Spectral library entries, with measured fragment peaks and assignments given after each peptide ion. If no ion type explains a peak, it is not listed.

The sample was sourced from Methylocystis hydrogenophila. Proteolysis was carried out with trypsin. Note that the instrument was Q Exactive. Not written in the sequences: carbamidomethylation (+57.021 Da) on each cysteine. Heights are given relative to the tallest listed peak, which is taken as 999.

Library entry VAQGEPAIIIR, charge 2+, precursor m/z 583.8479
84.045(206) = imm. E-H2O, 86.097(999) = imm. L/I, 101.071(434) = imm. Q, 102.056(106) = imm. E, 143.118(327) = a2,
171.113(248) = b2, 175.119(326) = y1, 299.172(77) = b3, 315.130(112) = QGE internal, 341.735(157) = y6(2+),
401.288(119) = y3, 485.239(70) = b5, 489.790(295) = y9-H2O(2+), 682.461(898) = y6, 811.505(75) = y7,
868.527(550) = y8, 996.588(134) = y9
Reliability: almost certain